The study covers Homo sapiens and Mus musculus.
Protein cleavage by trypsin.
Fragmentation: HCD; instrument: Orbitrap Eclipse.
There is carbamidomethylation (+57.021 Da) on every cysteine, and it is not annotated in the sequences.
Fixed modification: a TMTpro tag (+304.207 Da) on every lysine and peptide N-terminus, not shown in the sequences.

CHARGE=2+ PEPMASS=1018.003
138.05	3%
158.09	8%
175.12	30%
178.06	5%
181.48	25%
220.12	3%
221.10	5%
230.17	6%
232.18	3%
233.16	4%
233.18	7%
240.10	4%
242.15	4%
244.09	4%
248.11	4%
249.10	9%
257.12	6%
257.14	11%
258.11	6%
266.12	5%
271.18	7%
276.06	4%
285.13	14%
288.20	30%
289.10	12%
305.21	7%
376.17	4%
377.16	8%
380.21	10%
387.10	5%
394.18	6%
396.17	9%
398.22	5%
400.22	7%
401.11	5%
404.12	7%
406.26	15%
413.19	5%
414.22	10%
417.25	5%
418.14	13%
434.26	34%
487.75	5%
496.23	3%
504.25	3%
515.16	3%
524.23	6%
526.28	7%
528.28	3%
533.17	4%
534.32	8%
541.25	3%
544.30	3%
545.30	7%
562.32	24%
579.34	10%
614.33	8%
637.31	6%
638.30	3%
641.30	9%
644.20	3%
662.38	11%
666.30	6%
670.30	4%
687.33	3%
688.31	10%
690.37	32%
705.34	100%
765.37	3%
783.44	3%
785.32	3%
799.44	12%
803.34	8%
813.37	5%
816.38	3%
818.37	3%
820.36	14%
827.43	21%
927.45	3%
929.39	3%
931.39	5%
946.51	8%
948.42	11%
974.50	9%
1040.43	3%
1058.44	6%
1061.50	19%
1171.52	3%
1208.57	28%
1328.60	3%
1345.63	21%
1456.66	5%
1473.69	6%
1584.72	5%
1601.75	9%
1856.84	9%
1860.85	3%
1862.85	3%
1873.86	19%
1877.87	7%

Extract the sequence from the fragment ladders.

Taking the precursor at m/z 1018.003 with its charge of 2+, we get a neutral mass of 2033.991 Da.

From a start of water plus a proton (19.018), the y ions read from the C-terminal end:
y1 175.12: +156.10 = R
y2 288.20: +113.08 = L/I
y3 417.25: +129.05 = E
y4 545.30: +128.05 = Q
y5 705.34: +160.04 = C(+57.02)
y6 820.36: +115.02 = D
y7 948.42: +128.06 = Q
y8 1061.50: +113.08 = L/I
y9 1208.57: +147.07 = F
y10 1345.63: +137.06 = H
y11 1473.69: +128.06 = Q
y12 1601.75: +128.06 = Q
Between the last y ion and the whole peptide (MH+): 433.25 = E with the terminal +304.21

b ions: N-terminus first, starting mass one proton (1.007):
b1 434.26: +433.25 = E with the terminal +304.21
b2 562.32: +128.06 = Q
b3 690.37: +128.05 = Q
b4 827.43: +137.06 = H
b5 974.50: +147.07 = F

Sequence matched: EQQHFLQDCQELR (theoretical mass 2033.991 Da). The steps do not tell L from I, so the letters chosen there are not shown by the ladders.

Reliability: 0.99
Fragment ions: y1 at 175.12, y2 at 288.20, y3 at 417.25, y4 at 545.30, y5 at 705.34, y6 at 820.36, y7 at 948.42, y8 at 1061.50, y9 at 1208.57, y10 at 1345.63, y11 at 1473.69, y12 at 1601.75, b1 at 434.26, b2 at 562.32, b3 at 690.37, b4 at 827.43, b5 at 974.50, b6^2 at 544.30, y1-17 at 158.09, y2-17 at 271.18, y3-17 at 400.22, y4-17 at 528.28, y5-18 at 687.33, y5-17 at 688.31, y6-17 at 803.34, y7-17 at 931.39, y10-17 at 1328.60, y11-17 at 1456.66, y12-17 at 1584.72, a1 at 406.26, a2 at 534.32, a3 at 662.38, a4 at 799.44, a5 at 946.51, int. QE-18 at 240.10, int. LQ at 242.15, int. QD at 244.09, int. QQ at 257.12, int. HF-28 at 257.14, int. QE at 258.11, int. QH at 266.12, int. DC at 276.06, int. HF at 285.13, int. CQ at 289.10, int. QQH at 394.18, int. HFL at 398.22, int. QDC at 404.12, int. QHF at 413.19, int. CQE at 418.14, int. FLQD at 504.25, int. QHFL at 526.28, int. DCQE at 533.17, int. QQHF at 541.25, whole tag at 305.21